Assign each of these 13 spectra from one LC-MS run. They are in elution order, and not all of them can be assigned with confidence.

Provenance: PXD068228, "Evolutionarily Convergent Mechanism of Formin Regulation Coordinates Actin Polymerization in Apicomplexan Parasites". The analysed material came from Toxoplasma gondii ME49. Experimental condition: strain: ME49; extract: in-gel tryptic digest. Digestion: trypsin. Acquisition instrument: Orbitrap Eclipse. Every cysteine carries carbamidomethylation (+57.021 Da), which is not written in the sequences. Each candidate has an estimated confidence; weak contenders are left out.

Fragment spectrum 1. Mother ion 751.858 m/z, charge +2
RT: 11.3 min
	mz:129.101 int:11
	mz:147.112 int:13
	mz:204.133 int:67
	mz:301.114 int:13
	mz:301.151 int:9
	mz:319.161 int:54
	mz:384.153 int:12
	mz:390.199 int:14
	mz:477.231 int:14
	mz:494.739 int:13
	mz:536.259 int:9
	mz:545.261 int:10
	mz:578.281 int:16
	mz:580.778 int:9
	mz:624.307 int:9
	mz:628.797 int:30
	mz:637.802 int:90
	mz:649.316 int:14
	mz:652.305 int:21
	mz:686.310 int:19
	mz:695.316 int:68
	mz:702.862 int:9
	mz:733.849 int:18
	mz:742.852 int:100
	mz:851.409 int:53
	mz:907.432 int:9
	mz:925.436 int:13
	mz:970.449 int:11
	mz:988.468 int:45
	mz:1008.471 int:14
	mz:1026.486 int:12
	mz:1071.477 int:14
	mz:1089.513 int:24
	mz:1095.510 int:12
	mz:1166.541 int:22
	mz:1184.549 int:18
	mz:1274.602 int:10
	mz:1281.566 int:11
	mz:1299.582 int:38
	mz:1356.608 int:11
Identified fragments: 742.852 prec-H2O(2+) | 637.802 y13(2+) | 204.133 y2 | 319.161 y3 | 1299.582 b13 | 628.797 y13-H2O(2+) | 1166.541 b12-H2O | 1184.549 b12 | 649.316 y7 | 147.112 y1 | 129.101 y1-H2O | 1356.608 b14 | 1281.566 b13-H2O | 545.261 y6-NH3 | 1274.602 y13 | 301.151 y3-H2O
Likeliest peptide: DLDEGARPSSGVDGK, 80%; alternatively DLDEGRAPSSGVDGK, 5%
These differ by one swap of neighbours.

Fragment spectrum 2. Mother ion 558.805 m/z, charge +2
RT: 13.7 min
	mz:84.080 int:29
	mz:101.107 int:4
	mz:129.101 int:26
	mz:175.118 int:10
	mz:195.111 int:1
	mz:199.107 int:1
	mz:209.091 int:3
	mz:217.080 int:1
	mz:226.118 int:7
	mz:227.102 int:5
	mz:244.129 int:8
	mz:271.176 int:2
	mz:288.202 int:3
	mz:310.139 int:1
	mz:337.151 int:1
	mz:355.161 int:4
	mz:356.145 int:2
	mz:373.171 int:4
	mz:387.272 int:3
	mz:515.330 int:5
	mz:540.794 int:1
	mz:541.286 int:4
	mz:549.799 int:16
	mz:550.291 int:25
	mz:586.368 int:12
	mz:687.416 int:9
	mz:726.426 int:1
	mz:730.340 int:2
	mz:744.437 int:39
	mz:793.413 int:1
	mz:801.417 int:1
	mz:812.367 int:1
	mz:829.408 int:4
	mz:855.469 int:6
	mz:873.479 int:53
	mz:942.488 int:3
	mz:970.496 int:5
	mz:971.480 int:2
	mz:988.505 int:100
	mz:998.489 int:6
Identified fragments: 988.505 y9 | 873.479 y8 | 744.437 y7 | 84.080 imm(K-NH3) | 550.291 prec-NH3(2+) | 549.799 prec-H2O(2+) | 586.368 y5 | 175.118 y1 | 687.416 y6 | 244.129 b2 | 226.118 b2-H2O | 855.469 y8-H2O | 970.496 y9-H2O | 515.330 y4 | 227.102 b2-NH3 | 373.171 b3 | 829.408 b8 | 355.161 b3-H2O | 101.107 a1 | 387.272 y3 | 942.488 b9 | 288.202 y2 | 971.480 y9-NH3 | 730.340 b7 | 271.176 y2-NH3 | 356.145 b3-NH3 | 726.426 y7-H2O
Likeliest peptide: KDEGTAQVIR, 99%
PTMs: none | Monoisotopic mass: 1115.5935 Da | Cleavages seen: 9 of 9 | Source protein: Rhoptry neck protein RON3 (RON3, S8EX30) | Protein positions: 1165-1174 | Protein's organism: Toxoplasma gondii

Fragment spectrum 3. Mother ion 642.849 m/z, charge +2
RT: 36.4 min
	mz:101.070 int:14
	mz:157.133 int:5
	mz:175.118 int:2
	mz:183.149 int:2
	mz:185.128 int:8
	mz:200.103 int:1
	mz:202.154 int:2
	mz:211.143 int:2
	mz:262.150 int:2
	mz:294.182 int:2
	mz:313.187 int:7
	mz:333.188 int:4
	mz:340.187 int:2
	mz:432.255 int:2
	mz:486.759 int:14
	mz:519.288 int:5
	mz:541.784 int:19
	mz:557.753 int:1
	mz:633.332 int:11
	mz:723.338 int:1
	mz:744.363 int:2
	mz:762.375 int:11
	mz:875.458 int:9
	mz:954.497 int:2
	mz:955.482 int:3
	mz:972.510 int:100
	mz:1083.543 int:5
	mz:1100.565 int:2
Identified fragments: 972.510 y9 | 541.784 y10-H2O(2+) | 101.070 imm(Q) | 486.759 y9(2+) | 762.375 y7 | 633.332 y6 | 875.458 y8 | 185.128 b2 | 313.187 b3 | 157.133 a2 | 1083.543 y10-NH3 | 519.288 y5 | 333.188 y3 | 955.482 y9-NH3 | 183.149 internal-PL-CO | 1100.565 y10 | 340.187 internal-PLE | 211.143 internal-PL | 175.118 y1 | 262.150 y2 | 954.497 y9-H2O | 744.363 y7-H2O | 432.255 y4 | 200.103 internal-AQ
Likeliest peptide: LAQPLENSVASR, 99%
PTMs: none | Monoisotopic mass: 1283.6834 Da | Cleavages seen: 10 of 11 | Source protein: Uncharacterized protein (TGME49_263320, A0A125YZ15) | Protein positions: 129-140 | Protein's organism: Toxoplasma gondii

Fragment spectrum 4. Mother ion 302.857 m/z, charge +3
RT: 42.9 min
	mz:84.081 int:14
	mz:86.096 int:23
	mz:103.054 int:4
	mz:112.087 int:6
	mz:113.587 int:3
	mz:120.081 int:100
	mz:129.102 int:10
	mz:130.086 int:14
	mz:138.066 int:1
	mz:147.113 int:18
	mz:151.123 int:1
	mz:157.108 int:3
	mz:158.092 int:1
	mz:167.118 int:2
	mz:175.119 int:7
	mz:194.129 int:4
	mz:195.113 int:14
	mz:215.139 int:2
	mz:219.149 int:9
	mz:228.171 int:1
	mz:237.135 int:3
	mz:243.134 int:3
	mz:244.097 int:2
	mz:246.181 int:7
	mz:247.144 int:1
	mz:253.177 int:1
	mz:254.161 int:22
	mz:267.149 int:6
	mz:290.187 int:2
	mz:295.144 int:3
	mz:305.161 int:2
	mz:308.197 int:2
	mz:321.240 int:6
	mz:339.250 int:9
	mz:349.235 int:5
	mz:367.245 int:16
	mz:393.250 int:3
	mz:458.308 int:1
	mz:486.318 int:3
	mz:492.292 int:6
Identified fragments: 120.081 imm(F) | 86.096 imm(L/I) | 254.161 b2 | 147.113 y1 | 367.245 b3 | 130.086 y1-NH3 | 84.081 imm(K-NH3) | 129.102 y1-H2O | 219.149 internal-FV-CO | 339.250 a3 | 246.181 y2 | 175.119 b3-H2O(2+) | 267.149 internal-FF-CO | 112.087 imm(R-NH3) | 349.235 b3-H2O | 393.250 y3 | 237.135 b2-NH3 | 295.144 internal-FF | 247.144 internal-FV | 228.171 y2-H2O
Likeliest peptide: RPLFFVK, 99%
PTMs: none | Monoisotopic mass: 905.5487 Da | Cleavages seen: 5 of 6 | Source protein: Dihydroorotate dehydrogenase (quinone), mitochondrial (TGME49_210790, A0A125YJK1) | Protein positions: 433-439 | Protein's organism: Toxoplasma gondii

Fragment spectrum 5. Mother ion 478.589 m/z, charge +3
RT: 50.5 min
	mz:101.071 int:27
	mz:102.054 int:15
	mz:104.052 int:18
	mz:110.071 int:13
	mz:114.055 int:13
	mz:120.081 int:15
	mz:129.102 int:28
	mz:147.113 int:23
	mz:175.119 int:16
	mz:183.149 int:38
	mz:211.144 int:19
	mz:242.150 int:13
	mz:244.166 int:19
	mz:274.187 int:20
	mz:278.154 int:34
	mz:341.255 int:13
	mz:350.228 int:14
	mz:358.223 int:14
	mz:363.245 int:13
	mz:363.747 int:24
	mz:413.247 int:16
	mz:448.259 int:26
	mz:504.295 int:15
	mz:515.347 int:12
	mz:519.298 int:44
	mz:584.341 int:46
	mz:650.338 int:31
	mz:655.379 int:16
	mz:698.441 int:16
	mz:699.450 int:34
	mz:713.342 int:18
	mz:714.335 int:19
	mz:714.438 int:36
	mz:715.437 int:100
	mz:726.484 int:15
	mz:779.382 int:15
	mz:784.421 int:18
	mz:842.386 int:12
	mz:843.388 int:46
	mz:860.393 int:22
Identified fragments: 584.341 b5 | 519.298 y5 | 278.154 y2 | 650.338 y6 | 129.102 y1-H2O | 101.071 imm(Q) | 448.259 y4 | 147.113 y1 | 104.052 imm(M) | 784.421 b7 | 655.379 b6 | 779.382 y7 | 102.054 imm(E) | 242.150 internal-AGI | 341.255 b3
Likeliest peptide: KLVQDAEMAGIMK, 99%
PTMs: none | Monoisotopic mass: 1432.7418 Da | Cleavages seen: 8 of 12 | Source protein: Sin3-associated polypeptide SAP18 (SAP18, S8F3I3) | Protein positions: 460-472 | Protein's organism: Toxoplasma gondii

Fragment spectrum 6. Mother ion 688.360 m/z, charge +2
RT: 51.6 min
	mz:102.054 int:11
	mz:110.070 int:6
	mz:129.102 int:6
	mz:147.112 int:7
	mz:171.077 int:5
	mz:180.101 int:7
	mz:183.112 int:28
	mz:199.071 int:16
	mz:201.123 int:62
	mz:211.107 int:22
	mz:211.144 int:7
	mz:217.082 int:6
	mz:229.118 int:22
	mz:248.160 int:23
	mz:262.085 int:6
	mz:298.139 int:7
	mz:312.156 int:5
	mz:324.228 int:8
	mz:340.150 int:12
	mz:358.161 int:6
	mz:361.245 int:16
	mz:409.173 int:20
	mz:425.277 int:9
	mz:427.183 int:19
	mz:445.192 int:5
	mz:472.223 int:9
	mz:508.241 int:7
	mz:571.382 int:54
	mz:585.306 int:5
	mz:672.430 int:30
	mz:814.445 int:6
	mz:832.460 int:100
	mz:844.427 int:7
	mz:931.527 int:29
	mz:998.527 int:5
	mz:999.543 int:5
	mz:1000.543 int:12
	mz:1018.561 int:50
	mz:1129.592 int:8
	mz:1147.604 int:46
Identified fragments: 832.460 y7 | 201.123 a2 | 571.382 y5 | 1018.561 y9 | 1147.604 y10 | 672.430 y6 | 931.527 y8 | 248.160 y2 | 211.107 b2-H2O | 229.118 b2 | 427.183 b4-H2O | 199.071 internal-ES-H2O | 361.245 y3 | 340.150 b3-H2O | 1000.543 y9-H2O | 102.054 a1 | 472.223 internal-CTPI | 425.277 internal-TPII | 324.228 internal-PII | 1129.592 y10-H2O | 147.112 y1 | 211.144 internal-PI | 217.082 internal-ES | 814.445 y7-H2O | 262.085 internal-CT | 129.102 y1-H2O | 358.161 b3 | 445.192 b4
Likeliest peptide: EVESVCTPIITK, 99%
PTMs: only the fixed ones | Monoisotopic mass: 1374.7065 Da | Cleavages seen: 9 of 11 | Source protein: Heat shock protein HSP70 (HSP70, A0A125YXI9) | Protein positions: 600-611 | Protein's organism: Toxoplasma gondii

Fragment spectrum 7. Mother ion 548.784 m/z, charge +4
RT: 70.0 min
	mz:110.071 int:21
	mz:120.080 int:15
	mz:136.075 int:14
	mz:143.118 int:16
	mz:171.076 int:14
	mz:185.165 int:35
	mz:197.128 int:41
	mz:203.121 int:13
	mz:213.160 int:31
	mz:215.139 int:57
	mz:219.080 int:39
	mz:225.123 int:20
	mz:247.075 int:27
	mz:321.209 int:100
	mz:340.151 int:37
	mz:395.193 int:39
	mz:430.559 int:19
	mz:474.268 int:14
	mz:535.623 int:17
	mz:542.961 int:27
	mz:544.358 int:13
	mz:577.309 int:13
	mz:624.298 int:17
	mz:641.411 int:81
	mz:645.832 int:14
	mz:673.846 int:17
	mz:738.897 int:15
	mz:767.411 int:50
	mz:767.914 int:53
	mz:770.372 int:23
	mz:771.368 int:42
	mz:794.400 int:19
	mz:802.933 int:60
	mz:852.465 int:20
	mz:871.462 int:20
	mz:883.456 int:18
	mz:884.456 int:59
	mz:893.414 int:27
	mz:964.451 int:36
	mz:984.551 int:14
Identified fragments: 321.209 y5(2+) | 641.411 y5 | 802.933 y14(2+) | 215.139 a2 | 767.914 y13(2+) 13C | 767.411 y13(2+) | 219.080 internal-DM-CO | 340.151 b3-H2O | 247.075 internal-DM | 110.071 imm(H) | 852.465 y15(2+) | 871.462 y7 | 225.123 b2-H2O | 673.846 y11-NH3(2+) | 535.623 y14(3+) | 738.897 y12(2+) | 984.551 y8 | 544.358 y4
Likeliest peptide: ELDMVAGLQNHIDDPQLRK, 90%
PTMs: none | Monoisotopic mass: 2191.1056 Da | Cleavages seen: 8 of 18 | Source protein: Alpha-1,4 glucan phosphorylase (TGME49_310670, S8EYF4) | Protein positions: 562-580 | Protein's organism: Toxoplasma gondii

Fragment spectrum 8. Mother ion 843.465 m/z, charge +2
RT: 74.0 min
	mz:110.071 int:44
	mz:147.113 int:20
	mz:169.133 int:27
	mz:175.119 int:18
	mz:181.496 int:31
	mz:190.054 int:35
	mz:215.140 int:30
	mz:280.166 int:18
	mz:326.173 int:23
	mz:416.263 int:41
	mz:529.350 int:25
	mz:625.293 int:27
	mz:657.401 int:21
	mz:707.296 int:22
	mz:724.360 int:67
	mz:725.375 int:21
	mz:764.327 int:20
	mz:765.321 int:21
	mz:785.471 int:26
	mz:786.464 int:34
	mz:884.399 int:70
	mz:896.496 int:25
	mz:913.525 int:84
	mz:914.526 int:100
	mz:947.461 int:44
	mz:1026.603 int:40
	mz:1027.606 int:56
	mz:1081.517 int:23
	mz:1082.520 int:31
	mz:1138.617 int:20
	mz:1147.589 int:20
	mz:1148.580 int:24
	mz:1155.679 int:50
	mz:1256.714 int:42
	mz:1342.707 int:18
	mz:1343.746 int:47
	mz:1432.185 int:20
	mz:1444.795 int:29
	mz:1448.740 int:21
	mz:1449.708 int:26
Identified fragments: 913.525 y8 | 416.263 y4 | 1026.603 y9 | 215.140 a2 | 785.471 y7 | 529.350 y5 | 896.496 y8-NH3 | 326.173 b3-H2O | 657.401 y6 | 175.119 y1
Likeliest peptide: ELTSTQIQQQLGLAR, 99%
PTMs: none | Monoisotopic mass: 1684.9108 Da | Cleavages seen: 7 of 14 | Source protein: Protein transport protein SEC23 (TGME49_291680, A0A125YTJ1) | Protein positions: 203-217 | Protein's organism: Toxoplasma gondii
Probable co-eluting peptide: HLETSGVCPVTAQSLSEADLADVK, 3+, precursor 843.08. Ions: 147.113 y1 | 625.293 b6 | 724.360 b7 | 884.399 b8 | 1147.589 y11

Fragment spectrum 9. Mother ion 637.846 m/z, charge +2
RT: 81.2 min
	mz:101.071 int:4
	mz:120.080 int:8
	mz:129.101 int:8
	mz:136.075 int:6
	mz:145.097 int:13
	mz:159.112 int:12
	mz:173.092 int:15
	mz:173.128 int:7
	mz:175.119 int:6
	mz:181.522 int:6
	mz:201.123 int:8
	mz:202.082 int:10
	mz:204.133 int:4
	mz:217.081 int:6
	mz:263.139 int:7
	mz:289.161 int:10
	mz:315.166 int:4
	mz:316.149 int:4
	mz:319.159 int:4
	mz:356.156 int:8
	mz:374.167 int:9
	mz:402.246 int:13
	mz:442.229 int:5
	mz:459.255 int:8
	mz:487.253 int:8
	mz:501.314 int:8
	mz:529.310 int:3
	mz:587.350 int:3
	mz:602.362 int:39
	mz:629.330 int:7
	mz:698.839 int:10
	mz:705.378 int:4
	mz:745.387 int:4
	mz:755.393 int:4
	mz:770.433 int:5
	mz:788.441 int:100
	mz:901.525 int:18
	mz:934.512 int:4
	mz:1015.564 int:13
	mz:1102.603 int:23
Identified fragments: 788.441 y7 | 602.362 y6 | 1102.603 y10 | 901.525 y8 | 173.092 b2 | 1015.564 y9 | 402.246 y4 | 145.097 a2 | 202.082 internal-SN | 289.161 y3 | 374.167 b4 | 501.314 y5 | 487.253 b5 | 356.156 b4-H2O | 201.123 internal-TV | 459.255 a5 | 629.330 prec-NH3(2+) | 173.128 internal-TV-CO | 175.119 y1 | 770.433 y7-H2O | 315.166 internal-SNI
Likeliest peptide: TASNIWTVLGGR, 99%
PTMs: none | Monoisotopic mass: 1273.6779 Da | Cleavages seen: 9 of 11 | Source protein: ER membrane protein complex subunit 1 (TGME49_205740, S8F8Q7) | Protein positions: 414-425 | Protein's organism: Toxoplasma gondii

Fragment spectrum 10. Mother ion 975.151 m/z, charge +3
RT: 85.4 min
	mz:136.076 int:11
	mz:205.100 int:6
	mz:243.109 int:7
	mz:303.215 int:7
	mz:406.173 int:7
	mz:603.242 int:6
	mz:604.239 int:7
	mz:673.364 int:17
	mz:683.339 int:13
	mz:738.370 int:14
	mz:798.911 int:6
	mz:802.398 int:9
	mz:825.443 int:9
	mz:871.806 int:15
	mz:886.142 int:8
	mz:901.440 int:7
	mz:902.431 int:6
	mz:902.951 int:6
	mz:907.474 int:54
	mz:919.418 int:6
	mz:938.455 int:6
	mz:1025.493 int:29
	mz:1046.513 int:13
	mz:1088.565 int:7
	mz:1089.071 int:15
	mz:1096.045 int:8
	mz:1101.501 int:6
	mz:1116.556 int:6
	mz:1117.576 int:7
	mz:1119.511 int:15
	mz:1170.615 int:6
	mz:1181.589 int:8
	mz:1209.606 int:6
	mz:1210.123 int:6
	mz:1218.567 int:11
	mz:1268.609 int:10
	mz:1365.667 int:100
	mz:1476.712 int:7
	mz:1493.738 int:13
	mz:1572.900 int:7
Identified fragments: 1365.667 y13 | 1025.493 y9 | 1119.511 b10 | 738.370 y14-H2O(2+) | 1493.738 y14 | 683.339 y13(2+) | 136.076 imm(Y) | 1218.567 b11 | 1268.609 y12 | 1181.589 y11 | 1476.712 y14-NH3 | 243.109 internal-QN | 604.239 b5 | 1101.501 b10-H2O | 919.418 b8 | 938.455 y8 | 205.100 a2
Likeliest peptide: TMQNETLTAEVIVQPSGVSYETAEVAR, 90%
PTMs: none | Monoisotopic mass: 2922.4281 Da | Cleavages seen: 10 of 26 | Source protein: Alveolin domain containing intermediate filament IMC12 (IMC12, A0A125YQN0) | Protein positions: 210-236 | Protein's organism: Toxoplasma gondii

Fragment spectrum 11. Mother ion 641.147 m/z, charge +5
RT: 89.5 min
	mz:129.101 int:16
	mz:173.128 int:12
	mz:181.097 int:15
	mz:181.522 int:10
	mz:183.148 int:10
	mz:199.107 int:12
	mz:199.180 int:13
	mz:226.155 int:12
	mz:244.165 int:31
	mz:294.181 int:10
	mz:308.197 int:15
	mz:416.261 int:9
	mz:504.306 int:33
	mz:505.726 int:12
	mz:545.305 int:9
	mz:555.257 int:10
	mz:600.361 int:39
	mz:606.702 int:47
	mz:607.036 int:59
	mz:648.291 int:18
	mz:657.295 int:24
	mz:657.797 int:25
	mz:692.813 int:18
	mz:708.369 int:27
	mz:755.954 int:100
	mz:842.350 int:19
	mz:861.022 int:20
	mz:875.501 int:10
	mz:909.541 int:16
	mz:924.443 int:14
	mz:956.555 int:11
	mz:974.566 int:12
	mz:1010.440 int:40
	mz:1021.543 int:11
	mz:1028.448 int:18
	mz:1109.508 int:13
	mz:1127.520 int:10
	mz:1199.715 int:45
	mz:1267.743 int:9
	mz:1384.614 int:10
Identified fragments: 755.954 y13(2+) | 607.036 y16(3+) 13C | 606.702 y16(3+) | 1199.715 y10 | 1010.440 b9-H2O | 600.361 y10(2+) | 504.306 y13(3+) | 244.165 y2 | 657.797 b12(2+) 13C | 657.295 b12(2+) | 861.022 y15(2+) | 842.350 b7-H2O | 692.813 b13(2+) | 1028.448 b9 | 648.291 b12-H2O(2+) | 129.101 y1-H2O | 909.541 y16(2+) | 181.097 internal-PT-H2O | 308.197 internal-PPL | 1109.508 b10-H2O | 974.566 y8 | 226.155 y2-H2O | 199.107 internal-PT | 505.726 b9-H2O(2+) | 956.555 y8-H2O | 1127.520 b10 | 555.257 b10-H2O(2+) | 875.501 y7 | 1384.614 b13
Likeliest peptide: EAEM[Oxidation]VHFPAVEGAPPLPTIPKVEQVFKPK, 90%
PTMs: oxidation on M4 | Monoisotopic mass: 3200.6944 Da | Cleavages seen: 10 of 28 | Source protein: Alveolin domain containing intermediate filament IMC1 (ALV1, A0A125YFV7) | Protein positions: 295-323 | Protein's organism: Toxoplasma gondii

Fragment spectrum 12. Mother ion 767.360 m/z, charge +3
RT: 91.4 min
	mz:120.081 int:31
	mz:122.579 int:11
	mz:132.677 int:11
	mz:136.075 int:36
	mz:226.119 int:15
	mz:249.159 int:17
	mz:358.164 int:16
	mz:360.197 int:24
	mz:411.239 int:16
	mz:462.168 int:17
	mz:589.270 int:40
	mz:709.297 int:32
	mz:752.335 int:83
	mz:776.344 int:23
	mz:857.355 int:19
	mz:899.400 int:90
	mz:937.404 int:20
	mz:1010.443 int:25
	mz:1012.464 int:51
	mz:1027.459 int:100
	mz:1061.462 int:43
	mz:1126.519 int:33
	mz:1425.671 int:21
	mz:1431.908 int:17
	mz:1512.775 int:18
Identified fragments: 1027.459 y8 | 899.400 y7 | 752.335 y6 | 1061.462 b10 | 589.270 y5 | 136.075 imm(Y) | 1126.519 y9 | 120.081 imm(F) | 1010.443 y8-NH3 | 360.197 y3 | 1425.671 y12 | 462.168 internal-SCDV
Likeliest peptide: ISCDVSNVGELVQFYNDANR, 90%
PTMs: only the fixed ones | Monoisotopic mass: 2299.0539 Da | Cleavages seen: 8 of 19 | Source protein: DNA topoisomerase I (TGME49_234360, S8F040) | Protein positions: 712-731 | Protein's organism: Toxoplasma gondii

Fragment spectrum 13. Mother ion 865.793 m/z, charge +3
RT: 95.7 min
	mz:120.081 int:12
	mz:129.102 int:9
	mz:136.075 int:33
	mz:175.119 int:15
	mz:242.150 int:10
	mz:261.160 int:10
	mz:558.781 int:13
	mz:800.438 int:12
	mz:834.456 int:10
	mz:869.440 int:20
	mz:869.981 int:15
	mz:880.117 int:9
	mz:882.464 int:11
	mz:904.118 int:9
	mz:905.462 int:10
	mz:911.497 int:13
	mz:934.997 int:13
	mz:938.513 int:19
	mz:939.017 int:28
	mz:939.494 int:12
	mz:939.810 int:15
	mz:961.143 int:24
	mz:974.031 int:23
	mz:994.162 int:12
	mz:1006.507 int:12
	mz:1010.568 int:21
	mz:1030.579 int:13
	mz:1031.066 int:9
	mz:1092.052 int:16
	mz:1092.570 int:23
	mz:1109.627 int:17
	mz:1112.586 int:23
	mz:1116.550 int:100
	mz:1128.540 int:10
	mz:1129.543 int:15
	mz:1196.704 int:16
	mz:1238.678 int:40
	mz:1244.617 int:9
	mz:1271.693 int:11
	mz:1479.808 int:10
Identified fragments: 1116.550 y10 | 1238.678 b11 | 1092.570 y20(2+) | 1010.568 b9 | 1109.627 b10 | 175.119 y1 | 558.781 y10(2+) | 911.497 b8 | 905.462 y8 | 1479.808 b13 | 1244.617 y11
Likeliest peptide: KPWLLTGDVVEIQPNGSMNIIDR, 90%
PTMs: none | Monoisotopic mass: 2594.3527 Da | Cleavages seen: 9 of 22 | Source protein: AMP-binding enzyme domain-containing protein (TGME49_310150, A0A125YU48) | Protein positions: 655-677 | Protein's organism: Toxoplasma gondii